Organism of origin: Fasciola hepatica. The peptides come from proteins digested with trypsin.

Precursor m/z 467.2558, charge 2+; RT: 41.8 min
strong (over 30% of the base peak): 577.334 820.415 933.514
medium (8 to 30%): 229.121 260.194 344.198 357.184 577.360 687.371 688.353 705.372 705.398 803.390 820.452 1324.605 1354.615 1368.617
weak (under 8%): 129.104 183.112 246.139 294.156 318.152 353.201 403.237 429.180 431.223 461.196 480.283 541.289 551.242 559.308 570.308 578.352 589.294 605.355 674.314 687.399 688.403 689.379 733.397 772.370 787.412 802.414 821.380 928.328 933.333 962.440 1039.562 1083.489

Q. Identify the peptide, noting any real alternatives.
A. IDQPGYLK
Assignment confidence: near certain

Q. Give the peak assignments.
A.
260.194	y2
480.283	y4
577.334	y5
705.398	y6
353.201	y6++
820.415	y7
229.121	b2
357.184	b3
674.314	b6
787.412	b7
129.104	y1-H2O
802.414	y7-H2O
803.390	y7-NH3
933.514	parent

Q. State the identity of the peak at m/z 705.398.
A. m/z 705.398 is due to y6, that is, the last 6 residues (QPGYLK), charge 1+.

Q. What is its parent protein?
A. High affinity cationic amino acid transporter 1 (D915_001348, A0A4E0S2N8), residues 500 to 507.

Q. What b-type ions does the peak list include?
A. b2, b3, b6 and b7.